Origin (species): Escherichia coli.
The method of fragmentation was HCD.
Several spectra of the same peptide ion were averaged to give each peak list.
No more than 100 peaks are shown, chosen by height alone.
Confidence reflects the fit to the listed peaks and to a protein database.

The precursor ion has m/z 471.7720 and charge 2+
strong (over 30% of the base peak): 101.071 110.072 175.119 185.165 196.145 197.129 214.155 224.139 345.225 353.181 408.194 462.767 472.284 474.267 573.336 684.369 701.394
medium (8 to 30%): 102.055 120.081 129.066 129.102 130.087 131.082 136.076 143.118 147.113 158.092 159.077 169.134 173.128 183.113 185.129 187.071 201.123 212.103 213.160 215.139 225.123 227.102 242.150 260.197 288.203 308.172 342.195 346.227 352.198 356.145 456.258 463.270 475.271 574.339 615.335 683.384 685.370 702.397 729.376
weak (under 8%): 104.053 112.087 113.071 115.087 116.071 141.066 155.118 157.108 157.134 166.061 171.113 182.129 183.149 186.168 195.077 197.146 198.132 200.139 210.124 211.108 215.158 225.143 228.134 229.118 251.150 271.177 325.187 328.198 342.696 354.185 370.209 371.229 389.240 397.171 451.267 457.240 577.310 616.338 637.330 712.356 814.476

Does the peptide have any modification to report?
No, nothing to report.

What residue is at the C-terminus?
Arginine (R).

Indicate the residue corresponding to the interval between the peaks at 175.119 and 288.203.
The gap amounts to 113.084; the matching residue is leucine or isoleucine (L/I) at residue mass 113.084.

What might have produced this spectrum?
QIQVEGLR
Match probability: 99%

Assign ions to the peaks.
ion	m/z
y(1) +R	175.12
y(2) +L	288.20
y(3) +G	345.23
y(4) +E	474.27
y(5) +V	573.34
y(6) +Q	701.39
y(7) +I	814.48
b(2) +QI	242.15
b(3) +Q	370.21
y(1)-H2O	157.11
y(1)-NH3	158.09
y(2)-NH3	271.18
y(3)-NH3	328.20
y(4)-H2O	456.26
y(4)-NH3	457.24
y(6)-H2O	683.38
y(6)-NH3	684.37
y(6)-H2O²⁺	342.20
b(2)-H2O	224.14
b(2)-NH3	225.12
b(3)-H2O	352.20
b(3)-NH3	353.18
b(4)-H2O	451.27
b(6)-H2O	637.33
a(1)	101.07
a(2)	214.16
precursor-H2O²⁺	462.77
int. GL-CO	143.12
int. EG-CO	159.08
int. GL	171.11
int. EG	187.07
int. QV-CO	200.14
int. VE-CO	201.12
int. VE-H2O	211.11
int. QV	228.13
int. VE	229.12
immonium E	102.06
immonium R-NH3	112.09
a(2) isotope	215.16
b(2)-H2O isotope	225.14
y(6)-H2O²⁺ isotope	342.70
y(3) isotope	346.23
b(3)-NH3 isotope	354.19
precursor-H2O²⁺ isotope	463.27
y(4) isotope	475.27
y(5) isotope	574.34
y(6)-NH3 isotope	685.37
y(6) isotope	702.40

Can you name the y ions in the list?
y1, y2, y3, y4, y5, y6 and y7.